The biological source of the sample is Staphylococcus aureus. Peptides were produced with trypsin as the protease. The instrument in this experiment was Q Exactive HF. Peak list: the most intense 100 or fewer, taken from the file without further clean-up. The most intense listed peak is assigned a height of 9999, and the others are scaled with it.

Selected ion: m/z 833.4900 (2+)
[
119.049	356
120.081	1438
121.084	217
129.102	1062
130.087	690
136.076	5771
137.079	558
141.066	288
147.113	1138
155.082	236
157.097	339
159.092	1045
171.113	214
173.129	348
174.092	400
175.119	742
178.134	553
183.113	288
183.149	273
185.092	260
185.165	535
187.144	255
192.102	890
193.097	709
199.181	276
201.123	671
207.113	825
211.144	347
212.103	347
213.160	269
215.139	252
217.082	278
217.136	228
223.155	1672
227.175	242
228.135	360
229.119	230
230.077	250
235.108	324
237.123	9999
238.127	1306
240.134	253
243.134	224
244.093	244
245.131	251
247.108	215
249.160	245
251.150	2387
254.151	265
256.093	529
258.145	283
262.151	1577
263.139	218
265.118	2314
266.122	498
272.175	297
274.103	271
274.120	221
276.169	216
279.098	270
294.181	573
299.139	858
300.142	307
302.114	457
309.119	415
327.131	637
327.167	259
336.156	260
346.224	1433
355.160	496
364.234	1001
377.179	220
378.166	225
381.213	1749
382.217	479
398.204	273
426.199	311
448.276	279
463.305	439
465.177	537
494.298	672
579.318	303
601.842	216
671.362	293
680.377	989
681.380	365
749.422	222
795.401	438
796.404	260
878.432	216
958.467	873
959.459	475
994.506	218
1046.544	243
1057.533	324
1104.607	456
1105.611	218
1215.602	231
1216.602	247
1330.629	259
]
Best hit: HLIVVGGGLAGLMSTIK
Estimated probability: 99%
Also possible: none found
Molecular formula: C75H132N20O20S | Calculated mass: 1664.9647 Da | Error: +0.4 ppm | Explained intensity: 17% | Bond coverage: 8 of 16 | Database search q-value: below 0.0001 | Measured neutral mass: 1664.965 Da | Order not fixed by the main ion series: H1-L2, G6-A10, G11-L12, S14-I16
Explained peaks:
147.113 → y1
448.276 → y4
579.318 → y5
749.422 → y7
1104.607 → y12
251.150 → b2
364.234 → b3
463.305 → b4
129.102 → y1-H2O
130.087 → y1-NH3
346.224 → b3-H2O
223.155 → a2
1105.611 → y12 iso1